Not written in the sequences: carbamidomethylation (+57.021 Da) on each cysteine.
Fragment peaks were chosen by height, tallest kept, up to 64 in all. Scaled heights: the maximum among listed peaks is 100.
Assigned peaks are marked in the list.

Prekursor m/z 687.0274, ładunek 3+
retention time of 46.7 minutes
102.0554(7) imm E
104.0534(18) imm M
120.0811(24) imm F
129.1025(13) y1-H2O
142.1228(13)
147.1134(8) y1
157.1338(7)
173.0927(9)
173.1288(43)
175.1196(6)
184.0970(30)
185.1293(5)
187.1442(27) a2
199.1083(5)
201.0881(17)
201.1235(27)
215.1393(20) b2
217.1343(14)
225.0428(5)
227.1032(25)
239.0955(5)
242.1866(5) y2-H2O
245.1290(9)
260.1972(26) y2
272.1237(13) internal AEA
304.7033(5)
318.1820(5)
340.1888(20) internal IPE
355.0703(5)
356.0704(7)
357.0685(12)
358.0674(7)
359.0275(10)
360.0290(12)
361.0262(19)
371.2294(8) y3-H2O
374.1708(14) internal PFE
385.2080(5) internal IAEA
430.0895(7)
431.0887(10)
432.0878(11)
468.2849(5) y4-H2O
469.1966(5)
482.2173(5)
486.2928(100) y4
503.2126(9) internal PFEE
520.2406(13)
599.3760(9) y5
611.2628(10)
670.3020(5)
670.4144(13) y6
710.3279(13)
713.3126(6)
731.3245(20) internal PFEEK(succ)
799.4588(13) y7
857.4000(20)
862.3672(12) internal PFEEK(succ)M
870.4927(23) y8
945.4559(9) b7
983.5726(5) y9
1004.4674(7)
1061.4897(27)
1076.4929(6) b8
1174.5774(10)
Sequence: ITPFEEK(succ)MIAEAIPELK (firm)
Modified residues: succinylation on K7
Formula: C94H151N19O30S
Precursor mass error: +0.4 ppm
Share of listed intensity explained: 49%
Bond coverage: 10 of 16
From protein: Malate dehydrogenase, mitochondrial (Mdh2, P08249)
Residues: 308-324
Species: Mus musculus
Probable co-eluting peptide: SIIGFFVECFR, 2+, precursor 687.85. Ions: y1 175.1196, b2 201.1235, y3 482.2173, y4 611.2628, y5 710.3279, y6 857.4000, y7 1004.4674, y8 1061.4897, y9 1174.5774

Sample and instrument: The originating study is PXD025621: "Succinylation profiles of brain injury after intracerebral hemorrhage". The sample derives from Mus musculus. Sample details: strain: C57BL/6; material: brain tissue; treatment: sham (saline injection); time: 3 days after surgery; extract: succinyllysine-enriched peptides. Proteolytic enzyme: trypsin. Measured on Q Exactive HF (HCD).